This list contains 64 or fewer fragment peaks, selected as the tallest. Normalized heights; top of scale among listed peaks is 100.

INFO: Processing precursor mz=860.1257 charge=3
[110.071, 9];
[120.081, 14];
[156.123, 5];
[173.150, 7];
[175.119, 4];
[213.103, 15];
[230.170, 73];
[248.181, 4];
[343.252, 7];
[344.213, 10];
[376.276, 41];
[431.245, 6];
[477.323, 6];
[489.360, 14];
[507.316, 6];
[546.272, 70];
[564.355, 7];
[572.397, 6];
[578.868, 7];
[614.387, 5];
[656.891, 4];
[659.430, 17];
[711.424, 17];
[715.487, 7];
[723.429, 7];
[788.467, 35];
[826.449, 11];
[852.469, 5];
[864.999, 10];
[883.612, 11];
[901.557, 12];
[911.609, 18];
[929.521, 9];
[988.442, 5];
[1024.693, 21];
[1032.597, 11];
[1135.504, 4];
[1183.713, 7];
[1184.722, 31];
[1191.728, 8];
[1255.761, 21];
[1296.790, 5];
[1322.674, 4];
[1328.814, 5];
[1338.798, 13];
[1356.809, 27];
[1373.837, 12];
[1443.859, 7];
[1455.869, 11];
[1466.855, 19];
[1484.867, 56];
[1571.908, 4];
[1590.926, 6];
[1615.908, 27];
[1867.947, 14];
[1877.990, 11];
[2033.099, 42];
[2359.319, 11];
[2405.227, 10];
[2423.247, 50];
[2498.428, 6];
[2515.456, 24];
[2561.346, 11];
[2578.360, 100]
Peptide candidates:
#1 [+229.1629]-NSDPTDEFFLK[+229.1629]DFSTK[+229.1629] - 99%
Elemental formula: C109[13C]12H183N22[15N]3O36 | Theoretical neutral mass: 2577.3571 Da | Error: -0.7 ppm | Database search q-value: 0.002 | From protein: Collagen alpha-3(VI) chain (COL6A3, P12111) | Location: 1684-1699 | Measured neutral mass: 2577.355 Da | Cleavage: one end was not made by the enzyme | Order not fixed by the main ion series: P4-E7
Explained peaks: precursor = 2578.360; tag ion = 230.170; b_3 = 546.272; y_13 = 2033.099; y_1 = 376.276; y_4 = 711.424; immonium F = 120.081; b_12 = 1867.947; y_5 = 826.449; b_1 = 344.213; y_8 = 1443.859; y_3 = 564.355; y_6 = 1183.713; y_9 = 1590.926; y_2 = 477.323; b_2 = 431.245; y_7 = 1296.790; b_7 = 988.442; b_8 = 1135.504

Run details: Species sampled: Homo sapiens. Sample conditions: material: esophageal biopsy; multiplexed: Barrett's esophagus, paired adjacent normal and non-Barrett's control biopsies. Enzyme: trypsin. The peptides were measured on Q Exactive HF-X. Note that fragments of known charge are reported as if singly charged.